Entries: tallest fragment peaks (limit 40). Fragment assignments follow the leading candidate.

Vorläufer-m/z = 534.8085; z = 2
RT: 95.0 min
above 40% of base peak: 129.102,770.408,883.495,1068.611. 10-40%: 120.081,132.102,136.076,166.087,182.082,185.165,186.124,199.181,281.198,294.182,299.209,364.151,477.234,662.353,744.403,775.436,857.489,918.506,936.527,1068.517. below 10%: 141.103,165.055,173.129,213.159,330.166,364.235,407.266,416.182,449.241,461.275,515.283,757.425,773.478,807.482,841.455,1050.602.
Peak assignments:
| m/z | ion |
|---|---|
| 166.09 | y1 |
| 294.18 | y2 |
| 407.27 | y3 |
| 770.41 | y6 |
| 883.50 | y7 |
| 186.12 | b2 |
| 299.21 | b3 |
| 515.28 | b5 |
| 662.35 | b6 |
| 775.44 | b7 |
| 281.20 | b3-H2O |
| 757.43 | b7-H2O |
| 1068.61 | precursor |
| 330.17 | int ITD |
| 364.15 | int TDF |
| 477.23 | int ITDF |
| 120.08 | imm. F |
Rank 1: GKITDFIKF (prob. 99%)
Chemical formula: C52H81N11O13 | Explained intensity: 55% | Measured neutral mass: 1067.602 Da | Order not shown by the fragments: G1-K2, T4-D5

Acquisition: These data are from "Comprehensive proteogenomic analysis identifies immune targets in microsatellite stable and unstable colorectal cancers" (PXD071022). The sample was prepared from Homo sapiens. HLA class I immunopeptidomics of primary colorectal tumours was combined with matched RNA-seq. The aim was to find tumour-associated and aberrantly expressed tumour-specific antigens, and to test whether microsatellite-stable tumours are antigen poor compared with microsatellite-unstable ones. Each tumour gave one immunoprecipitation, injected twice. Experimental condition: material: primary tumor tissue (colon); clinical group: colorectal adenocarcinoma; extract: HLA class I peptides (W6/32 immunoprecipitation). The spectra come from peptides that were not subjected to protease digestion. Data acquired on Orbitrap Ascend.